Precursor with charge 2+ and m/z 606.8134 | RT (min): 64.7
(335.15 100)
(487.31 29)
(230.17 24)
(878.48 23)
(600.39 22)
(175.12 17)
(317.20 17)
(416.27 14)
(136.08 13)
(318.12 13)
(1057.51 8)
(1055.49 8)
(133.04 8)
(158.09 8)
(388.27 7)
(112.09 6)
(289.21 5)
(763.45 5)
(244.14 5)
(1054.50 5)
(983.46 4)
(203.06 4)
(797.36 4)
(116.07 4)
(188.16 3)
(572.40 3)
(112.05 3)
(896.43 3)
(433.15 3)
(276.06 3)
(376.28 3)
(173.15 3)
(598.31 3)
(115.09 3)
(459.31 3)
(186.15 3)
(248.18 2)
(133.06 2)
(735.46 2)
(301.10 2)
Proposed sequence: (+229.16)-SVALYDC(+57.02)R (prob. 99%)
PTMs: a TMT 6/10/11-plex tag on the N-terminus and carbamidomethylation on C7; Elemental formula: C49[13C]4H86N13[15N]O16S; Theoretical neutral mass: 1211.6171 Da; Explained intensity: 84%; Bonds covered: 7 of 7; From protein: Periodic tryptophan protein 1 homolog (Pwp1, Q99LL5); Protein positions: 322-329; Precursor neutral mass: 1211.612 Da
Interpreted peaks: 112.09 immonium R-NH3, 133.04 immonium C(cam), 136.08 immonium Y, 158.09 y1-NH3, 175.12 y1, 230.17 whole tag, 276.06 internal DC(+57.02), 289.21 a1, 317.20 b1, 318.12 y2-NH3, 335.15 y2, 388.27 a2, 416.27 b2, 433.15 y3-NH3, 459.31 a3, 487.31 b3, 572.40 a4, 600.39 b4, 735.46 a5, 763.45 b5, 797.36 y6, 878.48 b6, 896.43 y7

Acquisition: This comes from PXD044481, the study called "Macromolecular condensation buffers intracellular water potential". Derived from Mus musculus. The sample: material: primary lung fibroblasts; tmt channels: control, hypoosmotic, hyperosmotic, low temperature, high temperature (duplicates) mixed in one run. Digestion of the proteins employed trypsin. Acquisition details: instrument Q Exactive, fragmentation HCD.